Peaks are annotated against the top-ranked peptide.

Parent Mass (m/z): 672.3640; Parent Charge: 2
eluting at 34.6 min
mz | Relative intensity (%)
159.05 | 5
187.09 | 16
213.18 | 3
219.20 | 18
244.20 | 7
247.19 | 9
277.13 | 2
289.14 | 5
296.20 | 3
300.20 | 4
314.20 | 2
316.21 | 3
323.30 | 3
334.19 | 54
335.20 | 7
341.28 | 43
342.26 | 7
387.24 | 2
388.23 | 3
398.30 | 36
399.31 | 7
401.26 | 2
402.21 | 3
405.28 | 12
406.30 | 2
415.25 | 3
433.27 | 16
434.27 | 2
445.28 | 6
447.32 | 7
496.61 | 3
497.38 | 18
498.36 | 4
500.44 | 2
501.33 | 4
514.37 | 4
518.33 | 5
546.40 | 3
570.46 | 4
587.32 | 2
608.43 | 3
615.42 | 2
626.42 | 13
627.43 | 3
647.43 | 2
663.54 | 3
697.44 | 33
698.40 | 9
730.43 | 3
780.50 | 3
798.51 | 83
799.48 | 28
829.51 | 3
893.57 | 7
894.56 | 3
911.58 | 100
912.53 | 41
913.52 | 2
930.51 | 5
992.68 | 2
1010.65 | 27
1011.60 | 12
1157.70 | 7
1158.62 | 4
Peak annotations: 244.20 -> y2+, 341.28 -> y3+, 398.30 -> y4+, 497.38 -> y5+, 626.42 -> y6+, 697.44 -> y7+, 798.51 -> y8+, 911.58 -> y9+, 1010.65 -> y10+, 1157.70 -> y11+, 187.09 -> b2+, 334.19 -> b3+, 433.27 -> b4+, 546.40 -> b5+, 647.43 -> b6+, 323.30 -> y3-H2O+, 608.43 -> y6-H2O+, 780.50 -> y8-H2O+, 893.57 -> y9-H2O+, 992.68 -> y10-H2O+, 316.21 -> b3-H2O+, 415.25 -> b4-H2O+, 829.51 -> b8-H2O+, 159.05 -> a2+, 405.28 -> a4+, 518.33 -> a5+, 663.54 -> p-H2O++, 399.31 -> y4+ iso1, 434.27 -> b4+ iso1, 498.36 -> y5+ iso1, 627.43 -> y6+ iso1, 698.40 -> y7+ iso1, 799.48 -> y8+ iso1, 912.53 -> y9+ iso1, 1011.60 -> y10+ iso1, 1158.62 -> y11+ iso1
Candidates, best first:
1. GEFVLTAEVGPPK: firm
PTMs: none; Formula: C62H98N14O19; Intensity explained: 84%; Cleavages seen: 10 of 12; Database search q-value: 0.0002; Order taken from the database: G1-E2, P12-K13

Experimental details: Sample details: organism: enrichment culture (Acetobacterium wieringae and Comamonas sp.); material: cells; medium: H2/bicarbonate minimal medium; treatment: no isoprene; time: 10 days. The protease used was trypsin. Note that the data were acquired on Orbitrap Fusion Lumos with HCD fragmentation. MS2 resolution: low (0.5 m/z tolerance).